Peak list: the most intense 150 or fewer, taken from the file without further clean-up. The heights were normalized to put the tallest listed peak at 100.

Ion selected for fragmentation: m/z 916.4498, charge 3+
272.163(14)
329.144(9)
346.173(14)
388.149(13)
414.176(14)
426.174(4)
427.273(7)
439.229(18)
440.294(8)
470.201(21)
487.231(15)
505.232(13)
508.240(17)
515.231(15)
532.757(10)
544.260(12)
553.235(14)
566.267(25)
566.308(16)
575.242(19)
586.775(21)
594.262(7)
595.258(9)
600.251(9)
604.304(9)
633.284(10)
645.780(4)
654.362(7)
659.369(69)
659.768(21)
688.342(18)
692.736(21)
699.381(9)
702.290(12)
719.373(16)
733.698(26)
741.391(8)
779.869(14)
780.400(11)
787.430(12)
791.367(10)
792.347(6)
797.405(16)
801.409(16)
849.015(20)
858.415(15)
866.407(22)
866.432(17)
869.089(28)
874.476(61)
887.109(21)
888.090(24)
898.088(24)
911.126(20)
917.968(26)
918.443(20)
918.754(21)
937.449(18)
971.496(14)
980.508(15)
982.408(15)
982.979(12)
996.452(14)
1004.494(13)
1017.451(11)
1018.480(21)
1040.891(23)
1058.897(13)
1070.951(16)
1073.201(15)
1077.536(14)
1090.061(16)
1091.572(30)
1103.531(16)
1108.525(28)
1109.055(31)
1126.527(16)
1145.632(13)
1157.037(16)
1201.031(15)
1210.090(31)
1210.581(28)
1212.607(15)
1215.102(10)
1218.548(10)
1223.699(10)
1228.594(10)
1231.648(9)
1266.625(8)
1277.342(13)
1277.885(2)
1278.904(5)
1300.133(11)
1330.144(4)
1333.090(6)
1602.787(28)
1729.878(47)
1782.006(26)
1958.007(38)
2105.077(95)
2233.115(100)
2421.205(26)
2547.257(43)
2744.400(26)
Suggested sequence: AQEWQFEVKPSLDWESQELLER
ID confidence: 90%
Mods: none
Chemical formula: C124H183N31O40
Calculated mass: 2746.3239 Da
Mass error: +1.3 ppm
Matched intensity: 31%
Protein: Membrane-spanning 4-domains, subfamily A, member 14 (Ms4a14, A0A087WSD2)
Protein positions: 1065-1086
Fragment ions:
* 659.37 = y5
* 787.43 = y6
* 874.48 = y7
* 801.41 = y13^2
* 1729.88 = y14
* 1958.01 = y16
* 2105.08 = y17
* 2233.12 = y18
* 1210.09 = y19^2
* 329.14 = b3
* 515.23 = b4
* 1018.48 = b8
* 779.87 = b13^2
* 937.45 = b15^2
* 586.78 = y9-17^2
* 1330.14 = y21-17^2
* 1157.04 = b19-18^2
* 487.23 = a4

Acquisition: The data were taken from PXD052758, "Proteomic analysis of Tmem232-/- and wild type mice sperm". The biological source of the sample is Mus musculus. The sample: material: sperm from caudal epididymis; time: 8 weeks old; multiplexed genotypes: Tmem232 knockout and wild type. Digestion protease: trypsin. These spectra were measured on timsTOF Pro. Multiply charged fragments may be listed at their singly charged m/z, since the data were charge-deconvoluted.